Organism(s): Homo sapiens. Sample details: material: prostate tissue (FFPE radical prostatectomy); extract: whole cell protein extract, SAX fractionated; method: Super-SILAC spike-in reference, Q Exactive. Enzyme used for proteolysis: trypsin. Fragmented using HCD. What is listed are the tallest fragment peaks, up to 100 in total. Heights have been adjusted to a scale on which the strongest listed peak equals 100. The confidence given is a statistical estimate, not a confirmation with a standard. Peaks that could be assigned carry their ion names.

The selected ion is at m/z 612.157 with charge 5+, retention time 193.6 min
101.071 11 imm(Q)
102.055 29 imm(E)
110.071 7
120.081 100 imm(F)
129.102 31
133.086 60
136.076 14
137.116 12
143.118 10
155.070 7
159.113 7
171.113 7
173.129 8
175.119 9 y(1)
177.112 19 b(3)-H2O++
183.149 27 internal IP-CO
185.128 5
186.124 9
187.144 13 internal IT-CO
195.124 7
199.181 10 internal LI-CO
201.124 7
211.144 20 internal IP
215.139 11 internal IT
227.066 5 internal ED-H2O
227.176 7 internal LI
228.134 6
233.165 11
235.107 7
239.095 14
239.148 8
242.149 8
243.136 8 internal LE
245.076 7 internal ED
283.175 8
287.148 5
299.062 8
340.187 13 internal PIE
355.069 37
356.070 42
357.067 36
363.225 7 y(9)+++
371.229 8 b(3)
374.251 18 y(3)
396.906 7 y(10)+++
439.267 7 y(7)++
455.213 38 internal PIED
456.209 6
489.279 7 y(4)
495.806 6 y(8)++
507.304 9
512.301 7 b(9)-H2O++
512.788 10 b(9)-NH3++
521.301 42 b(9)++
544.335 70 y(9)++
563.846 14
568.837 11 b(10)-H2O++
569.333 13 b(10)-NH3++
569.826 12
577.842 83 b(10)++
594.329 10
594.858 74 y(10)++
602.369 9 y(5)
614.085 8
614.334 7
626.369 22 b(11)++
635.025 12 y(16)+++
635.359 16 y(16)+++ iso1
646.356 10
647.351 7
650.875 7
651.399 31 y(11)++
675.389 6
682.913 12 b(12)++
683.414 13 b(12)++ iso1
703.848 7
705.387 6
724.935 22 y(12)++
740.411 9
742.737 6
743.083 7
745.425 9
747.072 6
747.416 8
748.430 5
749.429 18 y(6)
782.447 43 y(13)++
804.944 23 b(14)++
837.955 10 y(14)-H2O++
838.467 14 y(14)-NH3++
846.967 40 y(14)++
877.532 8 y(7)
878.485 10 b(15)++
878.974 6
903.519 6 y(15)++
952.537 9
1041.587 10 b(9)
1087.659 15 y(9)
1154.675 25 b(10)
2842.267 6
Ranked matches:
* KLEKATQELIPIEDFITPLKFLDKAR (prob. 99%)
Chemical formula: C142H234N34O40
Theoretical neutral mass: 3055.7322 Da
From protein: Large ribosomal subunit protein mL40 (MRPL40, Q9NQ50)
Location: 74-99
Observed mass: 3055.749 Da
Order taken from the database: K1-E3, K4-L9, K24-A25